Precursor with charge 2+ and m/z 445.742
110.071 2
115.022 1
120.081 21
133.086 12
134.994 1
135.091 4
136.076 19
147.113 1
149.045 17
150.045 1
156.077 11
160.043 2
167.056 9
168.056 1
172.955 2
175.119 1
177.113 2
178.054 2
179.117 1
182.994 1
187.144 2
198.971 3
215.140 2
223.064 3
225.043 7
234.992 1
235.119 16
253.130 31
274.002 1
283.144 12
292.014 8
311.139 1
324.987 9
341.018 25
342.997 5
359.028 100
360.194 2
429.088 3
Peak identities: none
Sequences that fit: no confident match
Precursor neutral mass: 889.469 Da

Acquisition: The sample is from Mus musculus. Mouse spermatogonial stem cells were differentiated in vitro for 48 h by co-culture with testicular somatic cells, and lysates were used for pull-down with biotinylated histone H3 peptides. Unmodified H3, H3K9me2 and H3S10ph peptide baits (three replicates each) were compared to identify modification-specific binding proteins. The sample: strain: EGFP-SSC cell line; material: spermatogonial stem cell lysate; treatment: H3K9me2 peptide bait; time: 48 h differentiation co-culture; extract: biotin-streptavidin peptide pull-down, on-bead digest. Proteins were subjected to digestion with trypsin. MS used: Orbitrap Fusion Lumos. Fragment m/z values are singly charged equivalents where a charge could be assigned, and as recorded otherwise.